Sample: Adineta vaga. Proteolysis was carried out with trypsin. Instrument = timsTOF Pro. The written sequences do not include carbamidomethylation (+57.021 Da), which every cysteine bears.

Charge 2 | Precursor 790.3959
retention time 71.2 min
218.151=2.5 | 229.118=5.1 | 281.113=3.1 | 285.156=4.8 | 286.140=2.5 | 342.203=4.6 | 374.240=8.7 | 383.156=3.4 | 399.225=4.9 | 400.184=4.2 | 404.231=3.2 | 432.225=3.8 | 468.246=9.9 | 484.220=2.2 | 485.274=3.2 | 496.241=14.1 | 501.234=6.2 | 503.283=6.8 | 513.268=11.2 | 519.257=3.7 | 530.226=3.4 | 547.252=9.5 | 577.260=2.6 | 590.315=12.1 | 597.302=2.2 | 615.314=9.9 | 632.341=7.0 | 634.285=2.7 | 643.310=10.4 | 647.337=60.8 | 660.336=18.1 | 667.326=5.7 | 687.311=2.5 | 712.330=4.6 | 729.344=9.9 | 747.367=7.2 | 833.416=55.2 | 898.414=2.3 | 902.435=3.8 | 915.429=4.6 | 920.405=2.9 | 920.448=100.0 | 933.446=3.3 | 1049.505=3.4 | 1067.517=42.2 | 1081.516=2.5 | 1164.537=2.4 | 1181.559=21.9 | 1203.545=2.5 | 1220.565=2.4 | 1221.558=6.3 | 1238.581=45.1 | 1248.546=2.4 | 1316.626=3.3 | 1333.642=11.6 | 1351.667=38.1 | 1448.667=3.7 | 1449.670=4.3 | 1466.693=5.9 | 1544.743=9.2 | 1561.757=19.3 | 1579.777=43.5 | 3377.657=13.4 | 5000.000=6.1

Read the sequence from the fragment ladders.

The precursor at m/z 790.3959, charge 2+, has a neutral mass of 1578.777 Da.

The y series is read from the C-terminus and starts from water plus a proton (19.018):
y2 218.151: +199.133 = maybe A + K; order not shown
y? 374.240: +156.089 = maybe R, or G + V; order not shown
y? 503.283: +129.043 = E
y? 590.315: +87.032 = S
y? 647.337: +57.022 = G
y? 833.416: +186.079 = W
y? 920.448: +87.032 = S
y? 1067.517: +147.069 = F
y? 1181.559: +114.042 = N
y? 1238.581: +57.022 = G
y? 1351.667: +113.086 = L/I
y? 1466.693: +115.026 = D
Taking the last y ion from MH+ leaves 113.09 = L/I

From a start of one proton (1.007), the b ions read from the N-terminal end:
b2 229.118: +228.111 = maybe D + L/I, or E + V, or M + P; order not shown
b3 342.203: +113.085 = L/I
b4 399.225: +57.022 = G
b5 513.268: +114.043 = N
b6 660.336: +147.068 = F
b7 747.367: +87.031 = S
b8 933.446: +186.079 = W

Result: LDLGNFSWGSE{156.089}{199.133}, incomplete where a mass is shown. Each L may be isoleucine.

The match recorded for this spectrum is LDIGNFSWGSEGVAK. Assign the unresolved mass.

The gap of 156.089 is GV, calculated 156.090.
The gap of 199.133 is AK, calculated 199.132.
Peptide mass: 1578.768 Da (calculated).

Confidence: 99%
Peaks accounted for: 218.151 [y2], 374.240 [y4], 503.283 [y5], 590.315 [y6], 647.337 [y7], 833.416 [y8], 920.448 [y9], 1067.517 [y10], 1181.559 [y11], 1238.581 [y12], 1351.667 [y13], 1466.693 [y14], 229.118 [b2], 342.203 [b3], 399.225 [b4], 513.268 [b5], 660.336 [b6], 747.367 [b7], 933.446 [b8], 485.274 [y5-18], 902.435 [y9-18], 1049.505 [y10-18], 1164.537 [y11-17], 1220.565 [y12-18], 1221.558 [y12-17], 667.326 [y13-18^2], 1449.670 [y14-17], 496.241 [b5-17], 643.310 [b6-17], 915.429 [b8-18], 632.341 [a6], 1579.777 [parent], 285.156 [int IGN], 286.140 [int DIG], 400.184 [int DIGN], 432.225 [int IGNF]